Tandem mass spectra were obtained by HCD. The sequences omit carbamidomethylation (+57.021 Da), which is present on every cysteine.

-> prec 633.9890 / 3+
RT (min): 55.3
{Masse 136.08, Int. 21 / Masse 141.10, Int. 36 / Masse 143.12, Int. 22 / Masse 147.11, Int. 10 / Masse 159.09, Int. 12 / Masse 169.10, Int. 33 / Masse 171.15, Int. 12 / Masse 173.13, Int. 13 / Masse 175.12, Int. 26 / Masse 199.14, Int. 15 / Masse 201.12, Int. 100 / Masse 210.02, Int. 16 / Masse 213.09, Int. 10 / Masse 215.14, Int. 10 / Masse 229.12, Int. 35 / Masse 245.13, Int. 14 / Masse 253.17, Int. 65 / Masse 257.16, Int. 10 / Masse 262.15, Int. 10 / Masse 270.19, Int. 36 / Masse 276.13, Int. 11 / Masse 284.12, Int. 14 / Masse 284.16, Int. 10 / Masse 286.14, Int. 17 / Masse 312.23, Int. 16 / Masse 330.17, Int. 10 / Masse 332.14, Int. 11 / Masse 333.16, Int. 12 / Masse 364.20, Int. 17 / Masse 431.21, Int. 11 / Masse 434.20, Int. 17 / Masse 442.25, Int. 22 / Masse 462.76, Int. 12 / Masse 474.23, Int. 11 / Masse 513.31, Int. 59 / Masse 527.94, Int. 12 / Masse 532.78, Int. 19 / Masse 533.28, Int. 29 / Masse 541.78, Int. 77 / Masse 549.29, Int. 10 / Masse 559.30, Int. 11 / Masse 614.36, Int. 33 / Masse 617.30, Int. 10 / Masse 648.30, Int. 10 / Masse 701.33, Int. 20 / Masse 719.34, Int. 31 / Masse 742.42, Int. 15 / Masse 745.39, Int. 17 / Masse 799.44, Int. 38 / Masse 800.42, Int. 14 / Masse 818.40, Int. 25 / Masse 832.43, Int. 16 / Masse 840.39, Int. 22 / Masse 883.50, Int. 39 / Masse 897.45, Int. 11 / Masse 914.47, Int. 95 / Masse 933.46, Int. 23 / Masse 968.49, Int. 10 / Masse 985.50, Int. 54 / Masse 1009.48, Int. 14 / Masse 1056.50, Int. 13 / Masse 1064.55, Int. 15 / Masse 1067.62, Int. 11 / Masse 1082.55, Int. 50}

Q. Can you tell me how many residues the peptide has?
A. Peptide length = 18 residues.

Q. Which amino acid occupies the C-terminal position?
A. Arginine, i.e. R.

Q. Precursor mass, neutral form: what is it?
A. Take the m/z, subtract 1.00728, multiply what remains by 3, and you get 1898.945 Da.

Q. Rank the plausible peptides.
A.
- TGFQVDAVPAN[Deamidated]GQTPIQR - 0.99

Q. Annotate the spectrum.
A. 914.47 (y8), 541.78 (y10(2+)), 513.31 (y4), 985.50 (y9), 1082.55 (y10), 799.44 (y7), 141.10 (int(PA-CO)), 169.10 (int(PA)), 614.36 (y5), 719.34 (b7), 533.28 (b5), 175.12 (y1), 818.40 (b8), 701.33 (b7-H2O), 532.78 (y10-H2O(2+)), 286.14 (int(VDA)), 434.20 (b4), 1064.55 (y10-H2O), 742.42 (y6), 284.12 (int(PAN[Deamidated])), 333.16 (int(GFQ)), 276.13 (int(FQ)), 897.45 (b9-H2O), 257.16 (y4(2+)), 968.49 (b10-H2O), 648.30 (b6)